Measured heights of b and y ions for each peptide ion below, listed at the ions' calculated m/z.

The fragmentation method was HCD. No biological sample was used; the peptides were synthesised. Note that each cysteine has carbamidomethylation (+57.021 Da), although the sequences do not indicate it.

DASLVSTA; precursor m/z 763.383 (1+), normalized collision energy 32
187.071 | 18 b2;
191.103 | 13 y2;
274.103 | 100 b3;
278.135 | 7 y3;
387.187 | 75 b4;
486.256 | 15 b5;
573.288 | 5 b6

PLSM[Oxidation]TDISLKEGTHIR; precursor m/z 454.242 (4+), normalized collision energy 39
175.119 | 37 y1;
195.115 | 2 y5^3;
211.144 | 17 b2;
213.135 | 8 y3^2;
263.658 | 2 y4^2;
288.203 | 19 y2;
292.169 | 3 y5^2;
298.176 | 20 b3;
356.690 | 3 y6^2;
420.738 | 30 y7^2;
425.262 | 17 y3;
445.212 | 11 b4;
477.280 | 7 y8^2;
520.796 | 19 y9^2;
526.310 | 8 y4;
577.338 | 7 y10^2;
583.331 | 71 y5;
634.852 | 3 y11^2;
661.286 | 18 b6;
685.375 | 5 y12^2;
695.350 | 9 b13^2;
712.374 | 100 y6;
840.469 | 47 y7;
953.553 | 9 y8;
1040.585 | 16 y9;
1153.669 | 3 y10;
1268.696 | 1 y11

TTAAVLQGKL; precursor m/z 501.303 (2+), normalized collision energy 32
132.102 | 8 y1;
203.103 | 71 b2;
260.197 | 35 y2;
274.140 | 24 b3;
279.684 | 2 y5^2;
317.218 | 47 y3;
329.218 | 2 y6^2;
345.177 | 29 b4;
444.245 | 8 b5;
445.277 | 43 y4;
557.329 | 2 b6;
558.361 | 75 y5;
657.429 | 45 y6;
728.466 | 60 y7;
799.504 | 100 y8;
900.551 | 8 y9

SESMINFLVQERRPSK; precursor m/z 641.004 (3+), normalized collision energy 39
147.113 | 20 y1;
217.082 | 100 b2;
234.145 | 2 y2;
304.114 | 48 b3;
322.204 | 5 y5^2;
331.198 | 10 y3;
450.754 | 3 y7^2;
487.299 | 11 y4;
500.288 | 7 y8^2;
556.830 | 10 y9^2;
630.365 | 18 y10^2;
643.400 | 18 y5;
687.386 | 63 y11^2;
743.928 | 59 y12^2;
809.448 | 26 y13^2;
852.964 | 89 y14^2;
900.501 | 5 y7;
917.486 | 2 y15^2;
999.569 | 2 y8;
1112.653 | 2 y9;
1259.722 | 2 y10

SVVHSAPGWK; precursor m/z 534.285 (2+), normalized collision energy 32
147.113 | 22 y1;
187.108 | 47 b2;
286.176 | 6 b3;
333.192 | 7 y2;
390.214 | 5 y3;
391.701 | 100 y7^2;
423.235 | 15 b4;
441.235 | 63 y8^2;
487.266 | 49 y4;
490.769 | 5 y9^2;
510.267 | 8 b5;
558.303 | 15 y5;
581.304 | 11 b6;
645.336 | 48 y6;
735.378 | 10 b8;
782.394 | 35 y7;
881.463 | 18 y8;
921.458 | 4 b9

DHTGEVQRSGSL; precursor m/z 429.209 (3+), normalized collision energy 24
132.102 | 25 y1;
219.134 | 8 y2;
253.093 | 15 b2;
270.606 | 2 b5^2;
320.140 | 2 b6^2;
324.177 | 4 y6^2;
354.141 | 5 b3;
363.187 | 3 y4;
373.711 | 5 y7^2;
411.162 | 3 b4;
462.220 | 14 b8^2;
505.736 | 4 b9^2;
519.289 | 20 y5;
534.247 | 24 b10^2;
540.205 | 49 b5;
577.763 | 100 b11^2;
639.273 | 9 b6;
647.347 | 33 y6;
746.416 | 2 y7;
767.332 | 1 b7

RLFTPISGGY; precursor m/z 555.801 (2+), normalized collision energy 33
182.081 | 100 y1;
239.103 | 61 y2;
296.124 | 15 y3;
308.184 | 7 b5^2;
383.156 | 12 y4;
417.261 | 10 b3;
518.309 | 70 b4;
593.293 | 13 y6;
728.445 | 60 b6;
815.477 | 44 b7;
872.499 | 39 b8;
929.520 | 52 b9

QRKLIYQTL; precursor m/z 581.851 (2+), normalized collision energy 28
132.102 | 18 y1;
233.150 | 87 y2;
285.167 | 10 b2;
361.208 | 24 y3;
401.750 | 10 b6^2;
413.262 | 8 b3;
465.780 | 59 b7^2;
516.303 | 87 b8^2;
524.271 | 19 y4;
526.346 | 29 b4;
639.430 | 100 b5;
802.493 | 82 b6;
878.535 | 6 y7;
930.552 | 90 b7

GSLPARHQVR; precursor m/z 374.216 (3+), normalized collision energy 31
145.061 | 2 b2;
175.119 | 6 y1;
348.207 | 1 y5^2;
383.725 | 9 y6^2;
402.246 | 3 y3;
432.252 | 100 y7^2;
488.794 | 12 y8^2;
539.305 | 4 y4

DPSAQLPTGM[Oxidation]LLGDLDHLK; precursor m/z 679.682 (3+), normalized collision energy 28
147.113 | 4 y1;
213.087 | 13 b2;
260.197 | 4 y2;
300.119 | 16 b3;
313.187 | 3 y5^2;
371.156 | 10 b4;
397.256 | 12 y3;
399.211 | 5 y7^2;
455.753 | 13 y8^2;
499.215 | 27 b5;
512.283 | 9 y4;
585.813 | 3 y10^2;
612.299 | 44 b6;
614.324 | 7 y11^2;
625.367 | 12 y5;
664.848 | 3 y12^2;
713.374 | 87 y13^2;
740.394 | 12 y6;
769.916 | 33 y14^2;
797.415 | 100 y7;
810.399 | 2 b8;
833.945 | 11 y15^2;
867.421 | 16 b9;
869.464 | 12 y16^2;
910.499 | 41 y8;
912.980 | 12 y17^2;
1014.456 | 26 b10;
1023.583 | 16 y9;
1127.540 | 13 b11;
1170.619 | 2 y10;
1227.640 | 3 y11;
1425.741 | 7 y13